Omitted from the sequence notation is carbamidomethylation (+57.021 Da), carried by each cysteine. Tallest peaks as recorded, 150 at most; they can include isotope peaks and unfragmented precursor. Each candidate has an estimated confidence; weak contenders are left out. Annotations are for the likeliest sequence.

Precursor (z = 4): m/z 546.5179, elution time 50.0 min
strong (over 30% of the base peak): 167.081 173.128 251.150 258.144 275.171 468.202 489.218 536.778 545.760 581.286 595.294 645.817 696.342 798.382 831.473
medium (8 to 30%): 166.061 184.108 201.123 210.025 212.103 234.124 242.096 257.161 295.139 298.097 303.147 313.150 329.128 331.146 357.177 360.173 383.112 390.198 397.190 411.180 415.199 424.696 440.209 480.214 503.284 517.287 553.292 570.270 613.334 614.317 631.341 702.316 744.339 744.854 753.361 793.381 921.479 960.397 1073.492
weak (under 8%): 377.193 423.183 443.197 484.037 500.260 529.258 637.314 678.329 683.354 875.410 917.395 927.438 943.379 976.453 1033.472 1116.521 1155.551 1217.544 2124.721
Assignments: 517.287 [y4], 360.173 [y6 2+], 424.696 [y7 2+], 489.218 [y8 2+], 595.294 [y10 2+], 645.817 [y11 2+], 696.342 [y12 2+], 753.361 [y13 2+], 251.150 [b2], 411.180 [b3], 468.202 [b4], 581.286 [b5], 500.260 [y4-NH3], 702.316 [y6-NH3], 960.397 [y8-NH3], 480.214 [y8-H2O 2+], 1073.492 [y9-NH3], 744.854 [y13-NH3 2+], 793.381 [y14-NH3 2+], 875.410 [b8-H2O], 440.209 [a4], 553.292 [a5], 173.128 [int TV-CO], 184.108 [int PN-CO], 201.123 [int TV], 212.103 [int PN], 295.139 [int PNT-H2O], 298.097 [int HC], 313.150 [int PNT], 331.146 [int CGI]
ID: IHCGIPNTTVLEESDRGER (0.99)
PTMs: only the fixed ones
Calculated monoisotopic mass: 2182.0437 Da
Precursor error: -0.5 ppm
Backbone bonds with an ion: 12 of 18
From protein: LOW QUALITY PROTEIN: complement factor I (cfi, A0ABM3EF61)
Position in protein: 419-437
Precursor neutral mass: 2182.042 Da
Order taken from the database: I1-H2, V10-L11, S14-D15, R16-R19

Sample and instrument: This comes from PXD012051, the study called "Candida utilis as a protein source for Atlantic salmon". The origin of the sample is Salmo salar. Conditions of this sample: material: blood plasma. Enzyme used for proteolysis: trypsin. Data were collected on Q Exactive.